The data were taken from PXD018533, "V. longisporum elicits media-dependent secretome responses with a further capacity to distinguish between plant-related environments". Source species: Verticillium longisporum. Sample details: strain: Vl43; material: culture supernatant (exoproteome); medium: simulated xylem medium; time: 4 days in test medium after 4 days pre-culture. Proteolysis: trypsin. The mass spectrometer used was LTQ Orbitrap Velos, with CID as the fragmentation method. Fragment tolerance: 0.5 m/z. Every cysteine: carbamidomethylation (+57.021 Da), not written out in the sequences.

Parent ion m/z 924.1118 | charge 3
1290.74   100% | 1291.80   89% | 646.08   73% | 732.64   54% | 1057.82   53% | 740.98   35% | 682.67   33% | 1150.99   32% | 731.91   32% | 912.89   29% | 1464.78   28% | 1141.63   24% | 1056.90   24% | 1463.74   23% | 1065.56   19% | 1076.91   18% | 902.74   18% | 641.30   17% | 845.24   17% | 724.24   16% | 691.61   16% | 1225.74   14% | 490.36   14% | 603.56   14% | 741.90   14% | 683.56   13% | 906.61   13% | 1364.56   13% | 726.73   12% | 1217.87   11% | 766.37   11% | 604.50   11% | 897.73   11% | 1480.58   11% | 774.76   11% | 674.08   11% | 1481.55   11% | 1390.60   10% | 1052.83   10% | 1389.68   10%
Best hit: QAGTNWPGHGEVM(+15.99)VPEGLQYLSVER, high
Mods: oxidation on M13
Theoretical neutral mass: 2769.3181 Da
Error: -1.6 ppm
Intensity explained: 50%
Stretches of unproven order: Q1-W6, P7-M13, P15-Q19, S22-R25
Fragment ions: y4 at 490.36, y5 at 603.56, b6-NH3 at 641.30, y11²⁺ at 646.08, b13²⁺ at 691.61, b14-H2O²⁺ at 731.91, b14²⁺ at 740.98, y6 at 766.37, y16-H2O²⁺ at 902.74, y19²⁺ at 1056.90, y11 at 1290.74, y11 13C at 1291.80, y12 at 1389.68, y12 13C at 1390.60, b14 at 1480.58, b14 13C at 1481.55